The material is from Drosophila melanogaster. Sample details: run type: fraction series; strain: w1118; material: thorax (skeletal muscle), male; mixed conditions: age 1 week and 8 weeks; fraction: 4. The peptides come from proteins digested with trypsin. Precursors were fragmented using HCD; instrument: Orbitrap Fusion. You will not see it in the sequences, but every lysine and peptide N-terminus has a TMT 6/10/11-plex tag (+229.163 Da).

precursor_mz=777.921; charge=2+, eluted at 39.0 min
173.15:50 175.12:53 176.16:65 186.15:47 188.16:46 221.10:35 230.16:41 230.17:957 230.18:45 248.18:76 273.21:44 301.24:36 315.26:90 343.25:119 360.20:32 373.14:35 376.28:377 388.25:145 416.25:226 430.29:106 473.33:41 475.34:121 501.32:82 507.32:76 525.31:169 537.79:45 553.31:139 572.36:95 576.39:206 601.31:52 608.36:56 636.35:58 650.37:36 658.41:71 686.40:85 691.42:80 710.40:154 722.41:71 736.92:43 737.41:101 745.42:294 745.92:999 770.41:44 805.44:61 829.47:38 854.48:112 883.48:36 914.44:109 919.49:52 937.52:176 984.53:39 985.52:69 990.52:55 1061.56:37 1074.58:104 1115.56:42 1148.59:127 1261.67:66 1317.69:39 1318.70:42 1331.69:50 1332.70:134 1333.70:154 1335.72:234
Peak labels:
m/z 376.28: y1
m/z 507.32: y2
m/z 608.36: y3
m/z 722.41: y4
m/z 343.25: b1
m/z 430.29: b2
m/z 501.32: b3
m/z 572.36: b4
m/z 686.40: b5
m/z 805.44: y5-CH4SO
m/z 919.49: y6-CH4SO
m/z 990.52: y7-CH4SO
m/z 1061.56: y8-CH4SO
m/z 1148.59: y9-CH4SO
m/z 883.48: b7-CH4SO
m/z 984.53: b8-CH4SO
m/z 1115.56: b9-CH4SO
m/z 315.26: a1
m/z 473.33: a3
m/z 658.41: a5
m/z 745.92: p-CH4SO(2+)
m/z 230.17: intact tag
Candidates:
#1 LSAANM[Oxidation]NTMK	near certain
Modified residues: oxidation on M6
Molecular formula: C59[13C]8H117N15[15N]2O20S2
Calculated mass: 1553.8311 Da
Backbone bonds with an ion: 9 of 9
Protein match: BcDNA.GH02220 (OXA1L, Q9Y171)
Precursor neutral mass: 1553.827 Da